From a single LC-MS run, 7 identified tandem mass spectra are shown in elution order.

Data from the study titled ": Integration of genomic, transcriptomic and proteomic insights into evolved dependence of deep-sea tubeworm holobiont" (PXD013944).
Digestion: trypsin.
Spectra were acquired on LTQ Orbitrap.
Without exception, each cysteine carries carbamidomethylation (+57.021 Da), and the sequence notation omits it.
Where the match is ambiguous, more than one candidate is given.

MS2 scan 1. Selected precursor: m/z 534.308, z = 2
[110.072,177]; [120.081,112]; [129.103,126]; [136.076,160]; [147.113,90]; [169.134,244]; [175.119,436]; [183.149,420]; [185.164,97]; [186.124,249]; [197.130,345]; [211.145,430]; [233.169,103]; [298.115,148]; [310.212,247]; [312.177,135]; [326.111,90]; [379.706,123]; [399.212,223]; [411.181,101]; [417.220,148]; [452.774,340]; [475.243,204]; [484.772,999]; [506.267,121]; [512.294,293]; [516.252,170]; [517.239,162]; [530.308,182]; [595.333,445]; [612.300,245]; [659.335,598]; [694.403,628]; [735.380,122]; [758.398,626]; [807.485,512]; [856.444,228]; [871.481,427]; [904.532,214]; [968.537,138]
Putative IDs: {"VPLVM[Oxidation]LSHR": 0.99}
Interpreted peaks:
484.77	y8²⁺
694.40	y6-CH4SO
758.40	y6
659.34	y5
807.49	y7-CH4SO
595.33	y5-CH4SO
175.12	y1
211.15	internal-PL
871.48	y7
183.15	internal-PL-CO
197.13	b2
452.77	y8-CH4SO²⁺
512.29	y4
310.21	b3
169.13	a2
399.21	y3
904.53	y8-CH4SO
110.07	imm H
968.54	y8
312.18	y2
379.71	y6²⁺

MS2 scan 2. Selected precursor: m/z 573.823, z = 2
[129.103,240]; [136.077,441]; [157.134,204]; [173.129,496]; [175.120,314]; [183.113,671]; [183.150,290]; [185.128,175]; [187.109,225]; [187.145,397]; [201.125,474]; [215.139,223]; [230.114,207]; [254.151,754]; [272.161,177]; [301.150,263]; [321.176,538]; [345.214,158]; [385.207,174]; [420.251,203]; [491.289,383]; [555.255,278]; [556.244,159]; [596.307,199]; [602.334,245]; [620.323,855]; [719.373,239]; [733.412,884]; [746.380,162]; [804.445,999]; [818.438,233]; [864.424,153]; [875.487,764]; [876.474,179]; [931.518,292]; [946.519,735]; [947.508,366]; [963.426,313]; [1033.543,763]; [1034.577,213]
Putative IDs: {"LSAAAIEAVSSK": 0.99}
Interpreted peaks:
804.45	y8
733.41	y7
620.32	y6
875.49	y9
1033.54	y11
254.15	b3-H2O
946.52	y10
183.11	b2-H2O
321.18	y3
173.13	a2
201.13	b2
491.29	y5
301.15	internal-SAAA
129.10	y1-H2O
187.11	internal-VS
230.11	internal-SAA
157.13	internal-AI-CO
420.25	y4
272.16	b3
185.13	internal-AI
385.21	internal-AAIE

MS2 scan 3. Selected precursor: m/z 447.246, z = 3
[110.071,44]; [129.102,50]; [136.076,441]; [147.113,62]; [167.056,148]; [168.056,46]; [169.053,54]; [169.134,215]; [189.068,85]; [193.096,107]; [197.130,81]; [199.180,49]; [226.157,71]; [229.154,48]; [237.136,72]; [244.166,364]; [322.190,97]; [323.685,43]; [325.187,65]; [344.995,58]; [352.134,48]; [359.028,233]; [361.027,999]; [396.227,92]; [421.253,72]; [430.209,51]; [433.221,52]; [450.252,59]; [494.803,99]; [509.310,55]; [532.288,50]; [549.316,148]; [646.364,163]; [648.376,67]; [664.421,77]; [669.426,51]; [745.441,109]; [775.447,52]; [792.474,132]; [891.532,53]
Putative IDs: {"MGYPVQAIHVPK": 0.99}
Interpreted peaks:
136.08	imm Y
244.17	y2
646.36	internal-PVQAIH
792.47	y7
494.80	y9²⁺
322.19	internal-AIH
396.23	internal-PVQA
189.07	b2
664.42	y6
226.16	y2-H2O
325.19	internal-PVQ
147.11	y1
509.31	internal-PVQAI
775.45	y7-NH3
129.10	y1-H2O
352.13	b3
110.07	imm H

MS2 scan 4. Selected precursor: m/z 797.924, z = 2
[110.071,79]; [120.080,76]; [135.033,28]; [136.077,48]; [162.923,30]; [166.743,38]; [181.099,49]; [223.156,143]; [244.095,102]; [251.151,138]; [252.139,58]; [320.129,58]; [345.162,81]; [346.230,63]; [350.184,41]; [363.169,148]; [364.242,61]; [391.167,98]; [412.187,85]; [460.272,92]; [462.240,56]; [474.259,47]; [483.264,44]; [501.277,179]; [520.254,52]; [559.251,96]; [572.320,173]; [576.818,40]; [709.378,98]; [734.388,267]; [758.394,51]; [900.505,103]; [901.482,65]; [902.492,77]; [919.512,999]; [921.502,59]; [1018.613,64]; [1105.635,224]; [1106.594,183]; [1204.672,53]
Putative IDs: {"ADGFVSVPIHAPATGR": 0.90}
Interpreted peaks:
919.51	y9
1105.64	y11
501.28	y5
572.32	y6
363.17	a4
223.16	internal-IH-CO
251.15	internal-IH
244.10	b3
391.17	b4
709.38	y7
559.25	b6-H2O
110.07	imm H
902.49	y9-NH3
120.08	imm F
320.13	internal-DGF
1204.67	y12
483.26	y5-H2O

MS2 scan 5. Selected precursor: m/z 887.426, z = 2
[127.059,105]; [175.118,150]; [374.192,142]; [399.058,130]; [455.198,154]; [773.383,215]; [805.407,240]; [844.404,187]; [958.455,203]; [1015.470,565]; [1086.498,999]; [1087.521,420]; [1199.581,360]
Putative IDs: {"AAVSDMLAGNAFGEAGHR": 0.90}
Interpreted peaks:
1086.50	y11
1015.47	y10
1199.58	y12
773.38	y7
958.46	y9
844.40	y8
175.12	y1

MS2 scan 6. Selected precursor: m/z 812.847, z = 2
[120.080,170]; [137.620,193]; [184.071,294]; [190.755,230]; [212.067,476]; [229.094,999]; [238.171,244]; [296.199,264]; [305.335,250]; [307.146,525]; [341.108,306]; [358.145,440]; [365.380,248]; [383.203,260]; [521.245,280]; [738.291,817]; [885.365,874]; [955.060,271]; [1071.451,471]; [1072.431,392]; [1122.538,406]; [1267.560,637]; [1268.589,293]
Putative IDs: {"NNEPVWFGCDVCK": 0.99}
Interpreted peaks:
229.09	b2
885.37	y7
738.29	y6
1267.56	y10
307.15	y2
212.07	b2-NH3
1071.45	y8
341.11	b3-NH3
521.25	y4
120.08	imm F

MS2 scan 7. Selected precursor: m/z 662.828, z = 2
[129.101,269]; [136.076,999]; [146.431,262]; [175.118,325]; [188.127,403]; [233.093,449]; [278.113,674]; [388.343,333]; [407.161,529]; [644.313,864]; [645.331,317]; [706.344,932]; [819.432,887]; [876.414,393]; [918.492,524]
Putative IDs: {"YNEVIGELMEK": 0.90}
Interpreted peaks:
136.08	imm Y
706.34	y6
819.43	y7
278.11	b2
407.16	b3
918.49	y8
129.10	y1-H2O